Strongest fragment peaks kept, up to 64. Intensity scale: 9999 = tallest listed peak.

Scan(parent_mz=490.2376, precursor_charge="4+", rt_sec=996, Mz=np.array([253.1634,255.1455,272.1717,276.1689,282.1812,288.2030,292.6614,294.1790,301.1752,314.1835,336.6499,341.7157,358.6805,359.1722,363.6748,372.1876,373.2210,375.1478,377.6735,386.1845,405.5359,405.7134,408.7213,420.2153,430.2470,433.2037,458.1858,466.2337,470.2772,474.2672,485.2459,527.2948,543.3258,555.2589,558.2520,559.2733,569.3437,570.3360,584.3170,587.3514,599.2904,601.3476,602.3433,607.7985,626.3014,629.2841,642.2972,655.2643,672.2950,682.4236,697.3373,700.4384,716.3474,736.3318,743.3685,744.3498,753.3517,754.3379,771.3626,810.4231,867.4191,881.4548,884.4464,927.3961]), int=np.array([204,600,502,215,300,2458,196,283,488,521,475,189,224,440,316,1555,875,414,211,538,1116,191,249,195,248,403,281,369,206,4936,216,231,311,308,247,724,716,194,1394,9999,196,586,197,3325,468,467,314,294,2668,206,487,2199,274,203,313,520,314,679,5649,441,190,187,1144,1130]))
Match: LRAEGGC[Carbamidomethyl]PWDREQDLR
Confidence: 99%
Modifications: carbamidomethylation on C7; Formula: C81H128N28O27S; Theoretical neutral mass: 1956.9224 Da; Precursor error: -0.6 ppm; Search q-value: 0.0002; Species: Myxococcus xanthus
What each peak is: {"b(2)-NH3": 253.1634, "b(5)-H2O 2+": 255.1455, "y(2)": 288.2030, "b(6) 2+": 292.6614, "b(7)-H2O 2+": 363.6748, "y(9) 3+": 405.5359, "y(6) 2+": 408.7213, "y(7) 2+": 466.2337, "b(4)": 470.2772, "b(5)": 527.2948, "y(8) 2+": 559.2733, "b(6)": 584.3170, "y(9)-NH3 2+": 599.2904, "y(9) 2+": 607.7985, "a(7)": 716.3474, "y(12)-NH3 2+": 736.3318, "b(7)": 744.3498}

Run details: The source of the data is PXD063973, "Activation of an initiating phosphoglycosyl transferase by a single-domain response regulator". Origin (species): Myxococcus xanthus DK 1622. Sample details: strain: DK1622 background; material: cells. The proteins underwent trypsin digestion. How were the spectra acquired? On Orbitrap Exploris 480, using HCD.